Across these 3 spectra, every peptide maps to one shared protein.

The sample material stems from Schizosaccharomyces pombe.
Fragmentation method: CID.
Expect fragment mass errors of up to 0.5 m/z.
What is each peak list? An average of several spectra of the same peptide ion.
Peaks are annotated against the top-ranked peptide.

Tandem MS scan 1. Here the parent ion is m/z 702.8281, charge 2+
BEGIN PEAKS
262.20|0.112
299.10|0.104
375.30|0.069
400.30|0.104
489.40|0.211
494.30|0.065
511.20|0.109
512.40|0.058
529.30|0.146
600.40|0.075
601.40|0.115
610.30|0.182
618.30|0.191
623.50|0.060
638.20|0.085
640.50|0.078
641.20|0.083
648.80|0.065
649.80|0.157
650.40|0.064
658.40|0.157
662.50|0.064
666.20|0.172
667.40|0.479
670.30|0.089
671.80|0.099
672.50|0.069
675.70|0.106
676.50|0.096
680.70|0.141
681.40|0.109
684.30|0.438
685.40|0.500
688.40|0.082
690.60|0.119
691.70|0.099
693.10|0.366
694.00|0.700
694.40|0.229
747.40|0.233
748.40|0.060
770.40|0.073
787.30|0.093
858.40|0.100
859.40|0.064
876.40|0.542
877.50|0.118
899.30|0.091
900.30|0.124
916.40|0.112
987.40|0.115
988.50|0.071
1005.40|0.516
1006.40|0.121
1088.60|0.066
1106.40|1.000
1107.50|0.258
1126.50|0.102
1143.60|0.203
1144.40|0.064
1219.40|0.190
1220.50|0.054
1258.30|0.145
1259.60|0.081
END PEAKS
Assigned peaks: 262.20 y2, 375.30 y3, 489.40 y4, 618.30 y5, 747.40 y6, 876.40 y7, 1005.40 y8, 1106.40 y9, 1219.40 y10, 610.30 y10²⁺, 667.40 y11²⁺, 299.10 b3, 400.30 b4, 529.30 b5, 658.40 b6, 787.30 b7, 916.40 b8, 1143.60 b10, 600.40 y5-H2O, 858.40 y7-H2O, 987.40 y8-H2O, 494.30 y8-H2O²⁺, 1088.60 y9-H2O, 511.20 b5-H2O, 641.20 b6-NH3, 770.40 b7-NH3, 899.30 b8-NH3, 1126.50 b10-NH3, 601.40 y10-H2O²⁺ or y5-NH3, 694.00 precursor-H2O²⁺, 748.40 y6 13C, 877.50 y7 13C, 1006.40 y8 13C, 1107.50 y9 13C, 1144.40 b10 13C, 1220.50 y10 13C
Candidates:
#1 ANITEEEENLDK (prob. 0.99)

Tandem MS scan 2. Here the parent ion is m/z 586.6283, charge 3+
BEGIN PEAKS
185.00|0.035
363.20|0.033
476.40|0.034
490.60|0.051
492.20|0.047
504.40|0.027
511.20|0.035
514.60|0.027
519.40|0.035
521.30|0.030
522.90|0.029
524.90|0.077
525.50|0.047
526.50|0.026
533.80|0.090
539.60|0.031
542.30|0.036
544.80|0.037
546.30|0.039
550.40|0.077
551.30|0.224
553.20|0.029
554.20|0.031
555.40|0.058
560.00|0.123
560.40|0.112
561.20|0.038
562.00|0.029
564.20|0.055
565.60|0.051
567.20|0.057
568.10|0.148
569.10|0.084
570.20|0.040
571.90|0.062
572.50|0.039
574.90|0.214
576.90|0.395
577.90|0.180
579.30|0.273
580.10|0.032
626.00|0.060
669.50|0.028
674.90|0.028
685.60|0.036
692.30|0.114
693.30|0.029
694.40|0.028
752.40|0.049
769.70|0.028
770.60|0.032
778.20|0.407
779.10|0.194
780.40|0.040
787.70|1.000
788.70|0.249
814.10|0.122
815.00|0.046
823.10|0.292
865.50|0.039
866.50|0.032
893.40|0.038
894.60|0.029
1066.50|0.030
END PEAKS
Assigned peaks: 363.20 y3, 492.20 y4, 579.30 y5, 692.30 y6, 893.40 y8, 576.90 y10²⁺, 626.00 y11²⁺, 787.70 y14²⁺, 823.10 y15²⁺, 185.00 b2, 865.50 b8, 1066.50 b10, 533.80 b10²⁺, 778.20 y14-H2O²⁺, 814.10 y15-H2O²⁺, 693.30 y6 13C
Candidates:
#1 IAADHPLFNSLSETDK (prob. 0.99)

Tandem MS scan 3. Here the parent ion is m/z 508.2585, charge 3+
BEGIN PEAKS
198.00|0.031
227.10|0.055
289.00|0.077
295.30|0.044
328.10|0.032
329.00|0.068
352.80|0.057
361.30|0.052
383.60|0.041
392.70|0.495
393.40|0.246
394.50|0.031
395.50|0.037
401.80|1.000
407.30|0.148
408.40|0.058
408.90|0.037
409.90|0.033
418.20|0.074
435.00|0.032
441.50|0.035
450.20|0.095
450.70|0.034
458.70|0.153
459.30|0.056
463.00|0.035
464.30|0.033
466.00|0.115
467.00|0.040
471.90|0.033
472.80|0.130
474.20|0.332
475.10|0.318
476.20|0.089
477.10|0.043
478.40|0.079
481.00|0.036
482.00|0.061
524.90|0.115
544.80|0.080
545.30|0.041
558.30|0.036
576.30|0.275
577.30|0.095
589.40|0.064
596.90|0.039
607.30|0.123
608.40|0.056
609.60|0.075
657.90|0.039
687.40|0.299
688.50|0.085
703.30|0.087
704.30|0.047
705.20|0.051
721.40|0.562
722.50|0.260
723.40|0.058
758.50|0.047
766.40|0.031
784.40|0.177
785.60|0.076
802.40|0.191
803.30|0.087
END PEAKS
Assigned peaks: 418.20 y3, 576.30 y5, 802.40 y7, 401.80 y7²⁺, 458.70 y8²⁺, 657.90 y12²⁺, 407.30 b4, 607.30 b6, 721.40 b7, 361.30 b7²⁺, 474.20 b9²⁺, 524.90 b10²⁺, 558.30 y5-H2O, 687.40 y6-H2O, 784.40 y7-H2O, 392.70 y7-H2O²⁺, 589.40 b6-H2O, 408.40 b4 13C, 577.30 y5 13C, 688.50 y6-H2O 13C, 722.50 b7 13C, 785.60 y7-H2O 13C, 803.30 y7 13C
Candidates:
#1 HAVVVTNPETGENR (prob. 0.99)

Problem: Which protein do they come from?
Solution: Uncharacterized RNA-binding protein C4F6.14 (SPBC4F6.14, O74400).

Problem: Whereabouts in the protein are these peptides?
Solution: HAVVVTNPETGENR (33-46), IAADHPLFNSLSETDK (422-437), ANITEEEENLDK (499-510).

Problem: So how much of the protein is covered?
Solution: The peptides cover 42 of the 674 residues, i.e. 6%.